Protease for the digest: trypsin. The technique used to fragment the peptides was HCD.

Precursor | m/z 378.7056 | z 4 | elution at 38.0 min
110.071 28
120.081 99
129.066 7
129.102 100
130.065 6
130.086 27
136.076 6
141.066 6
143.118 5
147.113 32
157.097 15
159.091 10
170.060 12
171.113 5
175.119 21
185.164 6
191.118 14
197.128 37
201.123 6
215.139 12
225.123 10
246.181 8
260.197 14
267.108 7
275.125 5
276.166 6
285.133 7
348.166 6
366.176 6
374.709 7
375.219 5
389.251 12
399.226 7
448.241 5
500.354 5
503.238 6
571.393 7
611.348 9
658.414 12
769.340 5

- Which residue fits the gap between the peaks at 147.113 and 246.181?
  The peaks are 99.068 apart, matching valine (V) with residue mass 99.068.

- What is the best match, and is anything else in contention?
  ELGVAFFHHEVVK, probability 99%

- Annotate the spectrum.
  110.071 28 imm H
120.081 99 imm F
129.066 7 ?
129.102 100 y1-H2O
130.065 6 ?
130.086 27 y1-NH3
136.076 6 ?
141.066 6 ?
143.118 5 internal-LG-CO
147.113 32 y1
157.097 15 internal-GV
159.091 10 ?
170.060 12 ?
171.113 5 internal-LG
175.119 21 ?
185.164 6 ?
191.118 14 ?
197.128 37 ?
201.123 6 ?
215.139 12 a2
225.123 10 b2-H2O
246.181 8 y2
260.197 14 ?
267.108 7 internal-HE
275.125 5 internal-HH
276.166 6 ?
285.133 7 internal-FH
348.166 6 internal-HEV-H2O
366.176 6 internal-HEV
374.709 7 y6²⁺
375.219 5 ?
389.251 12 ?
399.226 7 b4
448.241 5 y7²⁺
500.354 5 ?
503.238 6 internal-AFFH
571.393 7 ?
611.348 9 y5
658.414 12 ?
769.340 5 ?

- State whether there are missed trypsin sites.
  None were missed.

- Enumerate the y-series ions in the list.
  y1, y2, y5, y6 and y7.